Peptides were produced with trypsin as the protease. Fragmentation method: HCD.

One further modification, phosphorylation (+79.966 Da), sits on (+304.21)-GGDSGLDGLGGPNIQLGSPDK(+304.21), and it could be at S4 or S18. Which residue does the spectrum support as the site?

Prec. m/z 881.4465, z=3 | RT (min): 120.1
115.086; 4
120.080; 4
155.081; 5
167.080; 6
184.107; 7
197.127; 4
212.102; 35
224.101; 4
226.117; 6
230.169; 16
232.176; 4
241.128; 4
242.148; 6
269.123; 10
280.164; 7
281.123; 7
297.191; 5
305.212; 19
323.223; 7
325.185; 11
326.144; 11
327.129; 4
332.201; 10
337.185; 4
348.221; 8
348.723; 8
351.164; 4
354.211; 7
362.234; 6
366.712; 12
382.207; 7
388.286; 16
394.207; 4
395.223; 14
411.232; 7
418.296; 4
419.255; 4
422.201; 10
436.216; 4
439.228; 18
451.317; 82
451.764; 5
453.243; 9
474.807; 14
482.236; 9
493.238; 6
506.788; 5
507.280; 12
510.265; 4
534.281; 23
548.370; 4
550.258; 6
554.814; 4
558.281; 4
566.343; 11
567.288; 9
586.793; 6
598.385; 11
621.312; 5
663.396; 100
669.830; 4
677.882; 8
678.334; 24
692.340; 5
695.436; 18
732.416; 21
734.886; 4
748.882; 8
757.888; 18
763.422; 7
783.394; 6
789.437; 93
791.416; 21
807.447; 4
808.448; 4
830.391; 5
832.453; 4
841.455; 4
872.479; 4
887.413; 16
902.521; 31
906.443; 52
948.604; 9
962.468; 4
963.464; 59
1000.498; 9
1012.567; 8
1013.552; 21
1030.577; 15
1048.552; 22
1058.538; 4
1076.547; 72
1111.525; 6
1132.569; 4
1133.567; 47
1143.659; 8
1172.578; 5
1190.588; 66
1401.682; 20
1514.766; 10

S18 fits b8 at 963.464, b9 at 1076.547 and b11 at 1190.588; the alternative, S4, fails to. S18 carries the modification: (+304.21)-GGDSGLDGLGGPNIQLGS(+79.97)PDK(+304.21).

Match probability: 99%
Interpreted peaks:
155.081	int. GP
184.107	int. PN-28
212.102	int. PN
242.148	int. IQ
269.123	int. GPN
305.212	whole tag
325.185	int. PNI
326.144	int. GGPN
332.201	y3(2+)
362.234	b1
366.712	y4-98(2+)
382.207	int. GPNI
395.223	y5-98(2+)
419.255	b2
451.317	y1
451.764	y6-98(2+)
453.243	int. PNIQ
534.281	b3
566.343	y2
621.312	b4
663.396	y3
669.830	y9-17(2+)
677.882	y10-98(2+)
678.334	b5
732.416	y4-98
763.422	a6
789.437	y5-98
791.416	b6
830.391	y4
887.413	y5
902.521	y6-98
906.443	b7
963.464	b8
1000.498	y6
1030.577	y7-98
1048.552	a9
1058.538	b9-18
1076.547	b9
1111.525	y7-17
1133.567	b10
1143.659	y8-98
1172.578	b11-18
1190.588	b11
1401.682	b13
1514.766	b14